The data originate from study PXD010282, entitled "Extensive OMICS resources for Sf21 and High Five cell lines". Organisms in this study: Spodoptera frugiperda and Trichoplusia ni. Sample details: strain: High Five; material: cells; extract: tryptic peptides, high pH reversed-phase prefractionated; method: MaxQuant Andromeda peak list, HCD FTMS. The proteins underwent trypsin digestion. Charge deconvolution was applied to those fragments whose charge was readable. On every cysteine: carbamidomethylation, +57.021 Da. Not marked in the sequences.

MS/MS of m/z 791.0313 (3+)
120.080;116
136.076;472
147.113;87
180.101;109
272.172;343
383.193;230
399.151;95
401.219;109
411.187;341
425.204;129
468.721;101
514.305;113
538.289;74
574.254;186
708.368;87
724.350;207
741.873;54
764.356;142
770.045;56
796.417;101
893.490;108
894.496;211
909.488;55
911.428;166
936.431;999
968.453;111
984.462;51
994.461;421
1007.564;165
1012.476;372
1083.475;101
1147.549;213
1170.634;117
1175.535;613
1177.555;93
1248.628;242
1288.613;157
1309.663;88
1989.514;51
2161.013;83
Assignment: VTRDEYFTYLM(ox)PDGELYDK (99%)
Precursor error: -0.2 ppm
Explained intensity: 64%
Bonds covered: 10 of 18
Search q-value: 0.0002
Protein: EIF-2-alpha kinase activator GCN1 (LOC113504678, A0A7E5WRW0)
Taxon: Trichoplusia ni
Observed mass: 2370.072 Da
Order taken from the database: V1-Y6, P12-D13, G14-E15, Y17-D18
Labelled peaks: 120.080: Imm-F, 136.076: Imm-Y, 147.113: y1, 399.151: internal-PDGE, 411.187: y7-H2O++, 425.204: y3, 468.721: y8++, 538.289: y4, 724.350: y6, 764.356: b6, 911.428: b7, 936.431: y8, 994.461: b8-H2O, 1012.476: b8, 1083.475: y9, 1147.549: a9, 1175.535: b9, 1288.613: b10